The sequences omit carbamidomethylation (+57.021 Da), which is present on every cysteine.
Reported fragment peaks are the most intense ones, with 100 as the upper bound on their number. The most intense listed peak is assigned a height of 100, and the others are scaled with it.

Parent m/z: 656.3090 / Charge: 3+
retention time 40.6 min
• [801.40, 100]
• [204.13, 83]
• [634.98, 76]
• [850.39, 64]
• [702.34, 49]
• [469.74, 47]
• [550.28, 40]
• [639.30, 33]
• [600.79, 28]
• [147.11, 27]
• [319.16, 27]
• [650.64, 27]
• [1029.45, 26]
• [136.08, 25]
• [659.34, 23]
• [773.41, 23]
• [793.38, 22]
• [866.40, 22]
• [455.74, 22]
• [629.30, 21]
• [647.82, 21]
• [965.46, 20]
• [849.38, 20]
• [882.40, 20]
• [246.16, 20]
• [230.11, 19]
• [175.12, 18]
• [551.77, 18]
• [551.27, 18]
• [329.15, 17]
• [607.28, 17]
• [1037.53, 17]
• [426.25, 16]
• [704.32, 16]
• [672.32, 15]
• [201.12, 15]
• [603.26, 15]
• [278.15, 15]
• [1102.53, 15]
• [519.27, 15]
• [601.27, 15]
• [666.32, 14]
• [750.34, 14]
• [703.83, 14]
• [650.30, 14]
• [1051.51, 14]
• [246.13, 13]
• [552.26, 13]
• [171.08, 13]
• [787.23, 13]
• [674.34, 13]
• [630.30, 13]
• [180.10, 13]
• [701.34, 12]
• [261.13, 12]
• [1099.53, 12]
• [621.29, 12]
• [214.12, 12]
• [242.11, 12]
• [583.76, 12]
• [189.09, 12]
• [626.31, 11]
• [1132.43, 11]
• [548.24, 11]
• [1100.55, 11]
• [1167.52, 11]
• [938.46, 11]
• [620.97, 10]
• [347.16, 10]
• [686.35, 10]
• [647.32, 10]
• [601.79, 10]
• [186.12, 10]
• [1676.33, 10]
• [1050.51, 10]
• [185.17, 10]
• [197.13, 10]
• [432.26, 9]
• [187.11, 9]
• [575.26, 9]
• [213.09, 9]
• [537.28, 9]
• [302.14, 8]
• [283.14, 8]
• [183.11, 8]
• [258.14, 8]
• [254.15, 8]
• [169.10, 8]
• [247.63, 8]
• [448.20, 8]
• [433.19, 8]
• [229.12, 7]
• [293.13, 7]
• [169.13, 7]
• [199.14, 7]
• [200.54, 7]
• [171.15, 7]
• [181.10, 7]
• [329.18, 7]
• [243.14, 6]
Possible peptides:
1. RGQTCVVHYTGM(+15.99)LEDGK - 99%
Mods: oxidation on M12
Calculated mass: 1965.9037 Da
Protein: Peptidyl-prolyl cis-trans isomerase FKBP1A (Fkbp1a, P26883)
Location: 19-35
Taxon: Mus musculus
Order not shown by the fragments: R1-C5
What each peak is: y1 +K 147.11; y2 +G 204.13; y3 +D 319.16; y4 +E 448.20; y8 866.40; y9 +Y 1029.45; y10^2+ +H 583.76; b5 603.26; b5^2+ 302.14; b6 +V 702.34; b7 +V 801.40; b8 +H 938.46; b8^2+ 469.74; b9^2+ +Y 551.27; b10^2+ +T 601.79; b11^2+ +G 630.30; b12^2+ +M(+15.99) 703.83; b15^2+ +LED 882.40; y2-H2O 186.12; y2-NH3 187.11; y7-CH4SO 701.34; y8-NH3 849.38; y9-CH4SO 965.46; b5-H2O^2+ 293.13; b11-H2O^2+ 621.29; a6 674.34; precursor-CH4SO^3+ 634.98; precursor-H2O^3+ 650.30; precursor-NH3^3+ 650.64; Imm-Y 136.08; b9^2+ iso1 551.77

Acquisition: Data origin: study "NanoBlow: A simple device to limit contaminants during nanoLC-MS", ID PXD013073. Species sampled: Mus musculus. Sample details: material: brain tryptic digest; dose: 100 ng peptide injected. Cleaved with trypsin. For these measurements the instrument was Q Exactive and fragmentation was done by HCD.